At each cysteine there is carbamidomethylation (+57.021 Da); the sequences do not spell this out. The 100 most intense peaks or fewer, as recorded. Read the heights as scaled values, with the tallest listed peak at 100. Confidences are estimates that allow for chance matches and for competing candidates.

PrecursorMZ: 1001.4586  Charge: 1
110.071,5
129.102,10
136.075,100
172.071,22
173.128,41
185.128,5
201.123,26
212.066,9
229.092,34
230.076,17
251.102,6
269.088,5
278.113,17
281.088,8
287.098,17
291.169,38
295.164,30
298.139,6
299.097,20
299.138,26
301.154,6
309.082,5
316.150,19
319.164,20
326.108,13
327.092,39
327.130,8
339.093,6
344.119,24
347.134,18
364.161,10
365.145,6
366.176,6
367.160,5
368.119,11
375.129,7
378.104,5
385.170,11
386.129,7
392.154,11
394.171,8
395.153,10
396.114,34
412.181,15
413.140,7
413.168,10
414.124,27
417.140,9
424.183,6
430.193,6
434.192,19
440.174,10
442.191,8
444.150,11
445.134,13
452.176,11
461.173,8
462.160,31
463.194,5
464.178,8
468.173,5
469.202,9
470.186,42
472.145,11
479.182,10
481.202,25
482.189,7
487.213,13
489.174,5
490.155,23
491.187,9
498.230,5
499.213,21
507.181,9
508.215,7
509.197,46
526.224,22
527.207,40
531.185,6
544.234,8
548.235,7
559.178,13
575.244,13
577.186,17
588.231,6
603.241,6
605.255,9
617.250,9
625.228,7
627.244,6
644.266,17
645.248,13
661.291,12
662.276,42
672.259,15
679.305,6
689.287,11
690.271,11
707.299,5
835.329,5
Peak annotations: 295.164 y2, 201.123 b2, 316.150 b3, 430.193 b4, 487.213 b5, 544.234 b6, 707.299 b7, 412.181 b4-H2O, 413.168 b4-NH3, 469.202 b5-H2O, 470.186 b5-NH3, 526.224 b6-H2O, 527.207 b6-NH3, 689.287 b7-H2O, 690.271 b7-NH3, 173.128 a2, 679.305 a7, 229.092 NGG internal, 278.113 GGY internal, 287.098 DNG internal, 344.119 DNGG internal, 392.154 NGGY internal, 136.075 imm. Y
Rank 1: SLDNGGYYI
Confidence in the match: 0.99
Modified residues: none; Calculated monoisotopic mass: 1000.4502 Da; Mass error: +1.1 ppm; Matched intensity: 35%; Backbone bonds with an ion: 6 of 8; Protein: Tyrosine-protein kinase Lyn (LYN, P07948); Position in protein: 187-195; Observed mass: 1000.451 Da; Stretches of unproven order: S1-L2, Y8-I9

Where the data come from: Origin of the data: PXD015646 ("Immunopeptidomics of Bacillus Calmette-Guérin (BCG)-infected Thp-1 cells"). The sample: organism: Homo sapiens infected with Mycobacterium bovis BCG; strain: THP-1; material: macrophage-like cells (PMA-differentiated); treatment: infection with BCG-GFP; extract: HLA class I-bound peptides (W6/32 immunoprecipitation); fraction: pooled even HPLC fractions. No enzymatic digestion preceded the measurement of these peptides. Measured on Orbitrap Fusion Lumos.